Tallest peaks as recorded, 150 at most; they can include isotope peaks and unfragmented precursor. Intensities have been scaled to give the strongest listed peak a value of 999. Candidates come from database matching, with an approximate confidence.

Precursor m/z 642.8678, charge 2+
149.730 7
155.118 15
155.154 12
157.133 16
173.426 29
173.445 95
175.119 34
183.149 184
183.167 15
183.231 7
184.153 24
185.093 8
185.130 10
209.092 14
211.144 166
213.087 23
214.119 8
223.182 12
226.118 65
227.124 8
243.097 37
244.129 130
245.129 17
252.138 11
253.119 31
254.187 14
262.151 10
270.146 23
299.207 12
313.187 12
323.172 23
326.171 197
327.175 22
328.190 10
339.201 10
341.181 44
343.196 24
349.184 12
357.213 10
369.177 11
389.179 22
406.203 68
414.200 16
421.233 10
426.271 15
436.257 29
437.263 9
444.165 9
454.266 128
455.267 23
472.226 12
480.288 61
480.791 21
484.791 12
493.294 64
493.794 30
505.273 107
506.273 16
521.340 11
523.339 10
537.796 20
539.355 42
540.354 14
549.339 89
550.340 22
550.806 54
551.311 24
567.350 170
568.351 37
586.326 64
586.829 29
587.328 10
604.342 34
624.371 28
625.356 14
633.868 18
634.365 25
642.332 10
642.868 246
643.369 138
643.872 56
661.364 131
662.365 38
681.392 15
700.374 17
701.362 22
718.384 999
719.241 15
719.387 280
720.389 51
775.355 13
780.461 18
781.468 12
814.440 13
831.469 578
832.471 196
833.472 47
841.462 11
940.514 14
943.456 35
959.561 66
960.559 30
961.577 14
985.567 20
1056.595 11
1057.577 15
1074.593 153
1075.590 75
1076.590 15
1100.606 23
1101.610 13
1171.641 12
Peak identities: none
Candidate peptides: no confident match
Precursor neutral mass: 1283.721 Da

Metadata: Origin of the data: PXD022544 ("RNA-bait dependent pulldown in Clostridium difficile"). The sample derives from Clostridioides difficile 630. Recorded for this sample: strain: 630; material: cell lysate; extract: RNA-bait pull-down eluate (streptavidin beads). The digestion used trypsin. Instrument = Orbitrap Fusion; fragmentation = HCD.